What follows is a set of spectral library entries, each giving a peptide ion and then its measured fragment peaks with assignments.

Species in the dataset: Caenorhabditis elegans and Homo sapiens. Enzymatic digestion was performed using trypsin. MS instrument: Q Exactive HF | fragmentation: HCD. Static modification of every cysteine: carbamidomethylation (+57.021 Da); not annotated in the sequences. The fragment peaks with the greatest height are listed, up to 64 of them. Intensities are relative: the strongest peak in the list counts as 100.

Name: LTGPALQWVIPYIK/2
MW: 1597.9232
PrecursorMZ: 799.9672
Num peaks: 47
110.071 12
110.620 6
120.081 27
129.102 19 y1-H2O
130.086 14 y1-NH3
141.102 7 int(PA-CO)
147.112 25 y1
155.081 19 int(GP)
159.091 8 imm(W)
169.096 18 int(PA)
169.132 5
183.149 26 int(IP-CO)
187.106 10
187.143 10 a2
197.128 7 b2-H2O
211.143 16 int(IP)
215.139 6 b2
226.118 23 int(GPA)
242.149 20 int(LQ)
254.147 6 b3-H2O
260.196 22 y2
261.124 32 int(PY)
272.172 11
303.630 27
303.672 16
311.206 11
315.141 7
327.167 14 int(TGPA)
339.201 14 int(GPAL)
374.203 17 int(IPY)
414.209 11 int(QWV)
422.236 12 b5-H2O
423.254 7 y3
429.306 9
440.252 8 b5
452.279 7
467.259 8
520.311 100 y4
545.986 8
633.393 15 y5
732.460 13 y6
918.543 18 y7
919.532 14
948.480 14
1029.564 13 y8-NH3
1046.600 13 y8
1047.551 7
Confidence: very high, 99%

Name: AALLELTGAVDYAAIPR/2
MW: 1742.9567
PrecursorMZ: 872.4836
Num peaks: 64
120.080 53
129.102 14
130.065 11
130.086 11
136.075 33 imm(Y)
147.113 10
157.133 27
158.092 7 y1-NH3
159.091 100
159.107 7
175.119 36 y1
183.150 6
185.129 18
186.124 8
187.087 7
199.109 6
199.178 12
201.123 7
211.143 13
214.097 7
215.139 14
243.133 7
248.161 11
255.144 6 y2-NH3
256.166 34 b3
272.172 29 y2
273.133 7
283.143 12
284.102 25
285.157 7
301.128 58
303.630 29
303.674 18
304.160 8
369.250 11 b4
371.206 10
385.209 7
400.197 20
405.210 15
485.252 21
567.285 10
584.318 17
618.320 21
690.394 19 y6
747.359 27
805.409 8 y7
933.439 29
975.529 13 y9
1030.466 8
1032.544 39 y10
1033.562 15
1047.479 61
1133.575 31 y11
1134.593 15
1160.563 77
1171.536 7
1224.669 7
1246.670 15 y12
1247.658 9
1259.640 16
1373.679 14
1374.680 17
1375.706 12 y13
1559.771 8
Confidence: very high, 99%

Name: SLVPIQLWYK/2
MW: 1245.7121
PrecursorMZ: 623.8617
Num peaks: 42
86.096 99 imm(L/I)
102.055 29
110.071 25
116.070 7
120.080 37
129.066 12
129.102 26 y1-H2O
136.076 25 imm(Y)
141.102 23
147.076 18
147.113 17 y1
169.097 16
173.128 93 a2
175.120 8
180.231 7
183.149 34 int(PI-CO)
197.128 16 int(VP)
201.123 100 b2
211.143 11 int(PI)
225.123 9
225.851 7
226.155 8
235.144 8
242.148 7 int(IQ)
242.525 6
243.095 8
244.164 53
251.148 8
303.628 17
303.670 24
310.176 11 y2
326.174 11
339.203 26 int(PIQ)
354.163 9
452.287 18 int(PIQL)
496.255 9 y3
567.390 8
609.338 10 y4
638.358 9
737.398 9 y5
947.534 21 y7
1112.580 8
Confidence: very high, 99%